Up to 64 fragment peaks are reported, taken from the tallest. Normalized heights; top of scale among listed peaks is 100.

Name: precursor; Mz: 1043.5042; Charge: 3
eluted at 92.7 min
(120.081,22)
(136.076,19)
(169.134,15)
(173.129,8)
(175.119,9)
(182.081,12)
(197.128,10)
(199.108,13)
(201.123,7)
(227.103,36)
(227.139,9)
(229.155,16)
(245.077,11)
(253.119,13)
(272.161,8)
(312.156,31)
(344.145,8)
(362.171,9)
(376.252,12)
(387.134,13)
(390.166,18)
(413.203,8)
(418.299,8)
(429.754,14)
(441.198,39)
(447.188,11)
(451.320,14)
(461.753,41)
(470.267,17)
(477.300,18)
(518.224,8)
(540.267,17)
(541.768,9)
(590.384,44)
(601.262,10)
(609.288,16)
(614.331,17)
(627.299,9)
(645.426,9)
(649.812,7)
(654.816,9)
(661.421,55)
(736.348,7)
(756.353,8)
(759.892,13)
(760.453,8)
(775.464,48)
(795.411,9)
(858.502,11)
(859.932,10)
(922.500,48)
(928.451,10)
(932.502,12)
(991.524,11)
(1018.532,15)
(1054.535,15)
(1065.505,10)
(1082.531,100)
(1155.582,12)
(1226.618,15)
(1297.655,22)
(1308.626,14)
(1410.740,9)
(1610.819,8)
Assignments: 182.081 -> y1 +Y | 253.119 -> y2 +A | 376.252 -> b1 +[+304.2071]-A | 477.300 -> b2 +T | 590.384 -> b3 +I | 661.421 -> b4 +A | 775.464 -> b5 +N | 922.500 -> b6 +M[+15.9949] | 1082.531 -> b7 +C[+57.0215] | 1308.626 -> b9 +PE | 858.502 -> b6-CH4SO | 1018.532 -> b7-CH4SO | 1065.505 -> b7-NH3 | 1054.535 -> a7 | 272.161 -> internal SIA | 312.156 -> internal PVD | 344.145 -> internal VDE | 387.134 -> internal C[+57.0215]PE | 390.166 -> internal PEY | 441.198 -> internal PVDE | 447.188 -> internal PEYG | 518.224 -> internal PEYGA | 540.267 -> internal PVDEV | 627.299 -> internal PVDEVS | 120.081 -> F immonium | 136.076 -> Y immonium
Potential peptides:
#1 [+304.2071]-ATIANM[+15.9949]C[+57.0215]PEYGATAAFFPVDEVSIAY 90%
Modifications: a TMTpro tag on the N-terminus, oxidation on M6 and carbamidomethylation on C7
Monoisotopic mass: 3127.4843 Da
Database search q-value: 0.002
Source protein: Cytoplasmic aconitate hydratase (Aco1, P28271)
Species: Mus musculus
Termini: one end was not made by the enzyme

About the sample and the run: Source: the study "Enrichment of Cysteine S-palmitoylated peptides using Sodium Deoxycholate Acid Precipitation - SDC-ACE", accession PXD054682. The study covers Acyrthosiphon pisum and Mus musculus. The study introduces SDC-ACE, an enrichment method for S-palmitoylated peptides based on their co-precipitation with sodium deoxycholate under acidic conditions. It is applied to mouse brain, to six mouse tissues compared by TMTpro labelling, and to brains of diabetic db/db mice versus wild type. Protease for the digest: trypsin. The fragmentation method was HCD.